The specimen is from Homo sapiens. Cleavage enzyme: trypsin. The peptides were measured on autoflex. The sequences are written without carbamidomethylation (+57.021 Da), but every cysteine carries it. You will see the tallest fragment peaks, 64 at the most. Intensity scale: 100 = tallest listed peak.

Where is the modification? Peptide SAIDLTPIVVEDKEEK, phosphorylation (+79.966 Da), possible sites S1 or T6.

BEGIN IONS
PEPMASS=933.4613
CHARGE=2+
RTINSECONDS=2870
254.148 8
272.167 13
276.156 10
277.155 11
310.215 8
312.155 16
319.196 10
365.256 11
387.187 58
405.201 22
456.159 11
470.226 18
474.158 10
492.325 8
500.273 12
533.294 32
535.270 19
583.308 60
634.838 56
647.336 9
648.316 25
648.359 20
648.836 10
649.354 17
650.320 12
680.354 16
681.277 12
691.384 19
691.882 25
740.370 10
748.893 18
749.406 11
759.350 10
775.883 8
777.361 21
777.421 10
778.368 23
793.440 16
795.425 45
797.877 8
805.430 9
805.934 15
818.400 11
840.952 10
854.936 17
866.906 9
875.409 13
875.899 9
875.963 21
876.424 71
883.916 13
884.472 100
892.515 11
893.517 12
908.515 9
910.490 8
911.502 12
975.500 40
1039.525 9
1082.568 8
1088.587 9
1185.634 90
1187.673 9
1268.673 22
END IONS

The signal assigned to b5 at 500.273, y12++ at 740.370 and y13++ at 797.877 is compatible with T6 and not with S1. The modified site is T6, giving SAIDLT[Phospho]PIVVEDKEEK.

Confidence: 99%
Fragment assignments: 254.148 [b3-H2O]; 276.156 [y2]; 310.215 [int. PIV]; 387.187 [b4]; 405.201 [y3]; 500.273 [b5]; 533.294 [y4]; 583.308 [b6-H3PO4]; 634.838 [y11-H3PO4++]; 648.316 [y5]; 680.354 [b7-H3PO4]; 681.277 [b6]; 691.384 [y12-H3PO4++]; 691.882 [y12-H3PO4++ isotope]; 740.370 [y12++]; 748.893 [y13-H3PO4++]; 759.350 [y6-H2O]; 777.361 [y6]; 793.440 [b8-H3PO4]; 797.877 [y13++]; 805.430 [y14-H3PO4++]; 805.934 [y14-H3PO4++ isotope]; 840.952 [y15-H3PO4++]; 876.424 [y7]; 884.472 [precursor-H3PO4++]; 892.515 [b9-H3PO4]; 893.517 [b9-H3PO4 isotope]; 975.500 [y8]; 1088.587 [y9]; 1185.634 [y10]; 1268.673 [y11-H3PO4]